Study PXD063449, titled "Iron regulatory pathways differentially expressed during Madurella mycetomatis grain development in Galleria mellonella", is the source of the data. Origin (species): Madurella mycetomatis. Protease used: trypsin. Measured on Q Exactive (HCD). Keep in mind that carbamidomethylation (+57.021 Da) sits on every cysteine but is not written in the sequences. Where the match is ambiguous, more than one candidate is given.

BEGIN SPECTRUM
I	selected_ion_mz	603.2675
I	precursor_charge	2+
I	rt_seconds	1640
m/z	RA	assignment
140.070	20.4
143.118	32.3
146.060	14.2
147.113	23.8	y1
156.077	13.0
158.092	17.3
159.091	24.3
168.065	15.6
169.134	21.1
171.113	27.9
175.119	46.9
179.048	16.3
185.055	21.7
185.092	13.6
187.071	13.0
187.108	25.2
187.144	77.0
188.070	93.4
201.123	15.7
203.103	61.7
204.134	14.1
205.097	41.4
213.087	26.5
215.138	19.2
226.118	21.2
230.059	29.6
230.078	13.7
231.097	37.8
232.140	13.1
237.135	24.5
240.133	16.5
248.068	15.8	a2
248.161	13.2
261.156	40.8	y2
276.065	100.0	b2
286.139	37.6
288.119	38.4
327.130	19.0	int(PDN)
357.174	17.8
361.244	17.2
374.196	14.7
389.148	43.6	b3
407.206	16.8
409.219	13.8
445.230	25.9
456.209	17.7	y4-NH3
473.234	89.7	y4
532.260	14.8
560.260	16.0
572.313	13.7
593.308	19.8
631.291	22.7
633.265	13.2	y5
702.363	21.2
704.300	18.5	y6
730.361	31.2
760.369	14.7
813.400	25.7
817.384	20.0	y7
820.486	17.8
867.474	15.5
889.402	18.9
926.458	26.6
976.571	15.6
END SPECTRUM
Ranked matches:
  CDLLACPDNK: 0.99
Mods: only the fixed ones | Calculated mass: 1204.5216 Da | Error: -1.0 ppm | Share of listed intensity explained: 24% | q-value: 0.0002 | From protein: Importin subunit alpha (MMYC01_206886, A0A175VZ77) | Location: 426-435 | Observed mass: 1204.520 Da | Order not fixed by the main ion series: C1-D2, P7-D8